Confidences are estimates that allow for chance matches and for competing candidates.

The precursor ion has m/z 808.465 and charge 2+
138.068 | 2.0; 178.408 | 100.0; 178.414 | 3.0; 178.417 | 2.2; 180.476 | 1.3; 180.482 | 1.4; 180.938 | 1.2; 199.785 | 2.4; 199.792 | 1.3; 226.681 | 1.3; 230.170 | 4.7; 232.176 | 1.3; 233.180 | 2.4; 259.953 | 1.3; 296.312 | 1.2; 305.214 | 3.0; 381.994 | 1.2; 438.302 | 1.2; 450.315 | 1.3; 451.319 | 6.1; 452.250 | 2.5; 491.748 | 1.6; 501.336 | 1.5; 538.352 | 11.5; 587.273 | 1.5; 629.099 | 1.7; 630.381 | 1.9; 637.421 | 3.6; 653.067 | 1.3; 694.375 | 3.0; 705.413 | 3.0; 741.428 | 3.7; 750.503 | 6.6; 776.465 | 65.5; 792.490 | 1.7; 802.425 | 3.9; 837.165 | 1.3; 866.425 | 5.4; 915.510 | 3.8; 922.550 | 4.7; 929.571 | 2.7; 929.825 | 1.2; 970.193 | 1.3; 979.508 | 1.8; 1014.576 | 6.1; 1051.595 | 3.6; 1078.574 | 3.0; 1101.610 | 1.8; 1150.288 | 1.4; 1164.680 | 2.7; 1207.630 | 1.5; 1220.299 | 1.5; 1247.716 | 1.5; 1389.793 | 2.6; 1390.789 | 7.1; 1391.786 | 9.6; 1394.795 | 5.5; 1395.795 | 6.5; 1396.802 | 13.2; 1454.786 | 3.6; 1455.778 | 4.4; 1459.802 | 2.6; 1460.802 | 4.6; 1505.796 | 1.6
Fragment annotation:
| m/z | ion |
|---|---|
| 305.214 | cleaved tag |
| 451.319 | y1 |
| 452.250 | b1 |
| 501.336 | b2-CH4SO |
| 538.352 | y2 |
| 630.381 | b3-CH4SO |
| 637.421 | y3 |
| 694.375 | b3 |
| 750.503 | y4 |
| 776.465 | precursor-CH4SO 2+ |
| 802.425 | b5-CH4SO |
| 866.425 | b5 |
| 915.510 | b6-CH4SO |
| 922.550 | y6 |
| 979.508 | b6 |
| 1014.576 | b7-CH4SO |
| 1051.595 | y7 |
| 1078.574 | b7 |
| 1101.610 | b8-CH4SO |
| 1164.680 | y8 |
Shortlist:
- (tmtpro)-M(ox)LEGDLVSK(tmtpro) (almost certain, 99%)
Chemical formula: C58[13C]14H124N12[15N]4O22S
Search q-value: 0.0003
Species: Homo sapiens
Order not fixed by the main ion series: G4-D5

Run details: Organism: Homo sapiens. Conditions of this sample: strain: HCT116; material: cell lysate; extract: soluble fraction after 48-58 °C heat gradient; multiplexed treatments: water control, O-acetyl-ADP-ribose, ADP-ribose, nicotinamide, NAD, AMP (1 mM each). For digestion, trypsin was used. The fragmentation method was HCD, and the measurements were made on Orbitrap Fusion Lumos.